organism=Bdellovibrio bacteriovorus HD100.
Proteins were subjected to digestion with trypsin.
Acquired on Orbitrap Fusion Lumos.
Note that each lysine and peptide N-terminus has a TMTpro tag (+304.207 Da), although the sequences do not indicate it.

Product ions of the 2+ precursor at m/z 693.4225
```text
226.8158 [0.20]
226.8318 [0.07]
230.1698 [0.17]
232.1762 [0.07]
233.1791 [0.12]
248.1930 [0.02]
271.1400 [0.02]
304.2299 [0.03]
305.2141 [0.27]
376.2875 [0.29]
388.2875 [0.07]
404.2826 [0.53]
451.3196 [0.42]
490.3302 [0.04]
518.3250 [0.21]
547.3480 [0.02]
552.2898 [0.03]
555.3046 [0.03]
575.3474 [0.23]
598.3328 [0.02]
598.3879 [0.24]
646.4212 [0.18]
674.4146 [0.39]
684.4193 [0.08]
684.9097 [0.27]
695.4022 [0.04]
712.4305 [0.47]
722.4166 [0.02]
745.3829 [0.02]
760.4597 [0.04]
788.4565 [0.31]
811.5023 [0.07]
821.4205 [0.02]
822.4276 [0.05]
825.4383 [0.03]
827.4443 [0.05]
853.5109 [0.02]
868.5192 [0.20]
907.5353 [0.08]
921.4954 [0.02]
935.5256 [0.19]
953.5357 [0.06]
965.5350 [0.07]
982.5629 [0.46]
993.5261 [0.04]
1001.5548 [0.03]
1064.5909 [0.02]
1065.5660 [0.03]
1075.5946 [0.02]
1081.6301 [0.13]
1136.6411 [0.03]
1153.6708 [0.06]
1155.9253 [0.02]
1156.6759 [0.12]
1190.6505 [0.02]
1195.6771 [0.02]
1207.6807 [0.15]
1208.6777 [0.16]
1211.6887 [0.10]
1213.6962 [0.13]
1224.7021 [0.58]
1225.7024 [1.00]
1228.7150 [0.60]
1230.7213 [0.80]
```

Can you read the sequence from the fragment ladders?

The 2+ precursor ion, m/z 693.4225, has neutral mass 1384.830 Da.

y series | from C-terminus | start H2O + H+ (19.018):
y1 451.3196: +432.3018 = K(+304.21)
y2 598.3879: +147.0683 = F
y3 712.4305: +114.0426 = N
y4 811.5023: +99.0718 = V
y5 868.5192: +57.0169 = G
y6 982.5629: +114.0437 = N
Final y -> MH+: 403.27 = V with the terminal +304.21

b-ion series, N-terminus onward, starting at 1.007 (a proton):
b1 404.2826: +403.2753 = V with the terminal +304.21
b2 518.3250: +114.0424 = N
b3 575.3474: +57.0224 = G
b4 674.4146: +99.0672 = V
b5 788.4565: +114.0419 = N
b6 935.5256: +147.0691 = F
MH+ - H2O - last b ion: 432.30 = K(+304.21)

The peptide VNGVNFK is the match, with a theoretical mass of 1384.832 Da.

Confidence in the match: 99%
Marked peaks: {"NGV internal": 271.1400, "cleaved tag": 305.2141, "a1": 376.2875, "b1": 404.2826, "y1": 451.3196, "a2": 490.3302, "b2": 518.3250, "a3": 547.3480, "b3": 575.3474, "y2": 598.3879, "a4": 646.4212, "b4": 674.4146, "parent-H2O^2": 684.4193, "parent-NH3^2": 684.9097, "y3-NH3": 695.4022, "y3": 712.4305, "a5": 760.4597, "b5": 788.4565, "y4": 811.5023, "y5": 868.5192, "a6": 907.5353, "b6": 935.5256, "y6-NH3": 965.5350, "y6": 982.5629}